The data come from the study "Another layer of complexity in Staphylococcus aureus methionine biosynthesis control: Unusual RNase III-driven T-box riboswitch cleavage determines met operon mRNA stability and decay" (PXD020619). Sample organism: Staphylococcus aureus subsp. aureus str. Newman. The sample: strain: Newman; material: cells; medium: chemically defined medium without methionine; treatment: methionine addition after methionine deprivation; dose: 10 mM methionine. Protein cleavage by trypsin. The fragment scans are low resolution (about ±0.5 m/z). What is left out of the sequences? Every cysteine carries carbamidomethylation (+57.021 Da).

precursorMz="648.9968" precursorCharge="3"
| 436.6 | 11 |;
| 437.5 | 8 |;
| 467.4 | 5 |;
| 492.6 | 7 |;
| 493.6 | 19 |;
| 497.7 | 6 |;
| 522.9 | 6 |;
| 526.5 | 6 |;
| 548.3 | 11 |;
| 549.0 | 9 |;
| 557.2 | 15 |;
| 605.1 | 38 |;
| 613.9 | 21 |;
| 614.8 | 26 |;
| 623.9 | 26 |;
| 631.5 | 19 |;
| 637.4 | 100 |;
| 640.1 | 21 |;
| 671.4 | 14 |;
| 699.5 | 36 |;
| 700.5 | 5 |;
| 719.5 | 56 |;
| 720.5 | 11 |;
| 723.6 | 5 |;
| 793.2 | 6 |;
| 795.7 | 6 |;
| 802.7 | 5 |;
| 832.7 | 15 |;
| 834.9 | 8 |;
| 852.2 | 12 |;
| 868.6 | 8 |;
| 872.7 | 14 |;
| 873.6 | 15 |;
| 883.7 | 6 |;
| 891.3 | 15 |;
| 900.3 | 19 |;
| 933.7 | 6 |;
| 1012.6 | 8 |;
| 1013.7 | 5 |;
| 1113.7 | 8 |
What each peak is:
719.5 → y6+
832.7 → y7+
933.7 → y8+
467.4 → y8++
623.9 → y11++
699.5 → b6+
1012.6 → b9+
1113.7 → b10+
557.2 → b10++
613.9 → b11++
793.2 → b14++
522.9 → y9-H2O++
548.3 → b10-H2O++
605.1 → b11-H2O++
900.3 → b16++ or y16-H2O++
700.5 → b6+ isotope
720.5 → y6+ isotope
1013.7 → b9+ isotope
Possible sequences:
#1 KIDNDLPSETLNDETIK	confident, 99%
Modified residues: none | Molecular formula: C82H137N21O33 | Theoretical neutral mass: 1943.9688 Da | Cleavages seen: 5 of 16 | Protein match: Putative acetyltransferase SAV2555 (SAV2555, Q7A2K9) | Protein positions: 183-199 | Species: Staphylococcus aureus | Observed mass: 1943.969 Da | Order not shown by the fragments: K1-L6, P7-E9, N12-E14, T15-K17